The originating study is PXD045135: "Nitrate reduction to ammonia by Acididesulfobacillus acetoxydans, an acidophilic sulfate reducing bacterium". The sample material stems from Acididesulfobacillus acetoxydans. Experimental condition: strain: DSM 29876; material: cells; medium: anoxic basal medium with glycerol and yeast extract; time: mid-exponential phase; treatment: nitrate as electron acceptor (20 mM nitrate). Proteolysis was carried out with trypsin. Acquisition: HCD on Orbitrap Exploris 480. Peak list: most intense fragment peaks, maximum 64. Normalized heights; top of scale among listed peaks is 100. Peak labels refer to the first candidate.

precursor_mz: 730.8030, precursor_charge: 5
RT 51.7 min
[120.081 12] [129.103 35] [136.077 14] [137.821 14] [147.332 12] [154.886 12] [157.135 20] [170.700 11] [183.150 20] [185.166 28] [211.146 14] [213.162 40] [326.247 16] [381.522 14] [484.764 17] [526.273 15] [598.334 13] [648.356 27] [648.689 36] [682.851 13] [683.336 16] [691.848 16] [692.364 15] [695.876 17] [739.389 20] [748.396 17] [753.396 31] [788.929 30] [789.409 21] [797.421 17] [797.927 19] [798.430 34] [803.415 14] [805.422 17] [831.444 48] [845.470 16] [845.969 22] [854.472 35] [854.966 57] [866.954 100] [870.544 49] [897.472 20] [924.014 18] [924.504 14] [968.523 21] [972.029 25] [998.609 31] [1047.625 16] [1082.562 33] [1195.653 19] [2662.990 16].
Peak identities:
y(11)++ 695.876
y(12)++ +D 753.396
y(14)++ +GV 831.444
y(15)++ +A 866.954
y(17)++ +PI 972.029
y(17)+++ 648.356
b(2) +VI 213.162
b(3) +L 326.247
b(7) 854.472
b(14)++ 797.927
y(1)-H2O 129.103
b(14)-H2O++ 788.929
b(14)-NH3++ 789.409
b(15)-H2O++ 845.470
a(2) 185.166
imm. F 120.081
imm. Y 136.077
y(17)+++ iso1 648.689
b(14)++ iso1 798.430
b(15)-H2O++ iso1 845.969
Best match: VILPMHYKPDEAVTLPIAGVDDFLQHFTQVKK - fairly confident, 90%
Mods: none | Molecular formula: C170H265N41O46S | Calculated monoisotopic mass: 3648.9378 Da | Error: +11.2 ppm | Cleavages seen: 9 of 31 | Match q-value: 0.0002 | Protein match: Beta-lactamase superfamily domain protein (DEACI_2093, A0A8S0XBM9) | Precursor neutral mass: 3648.979 Da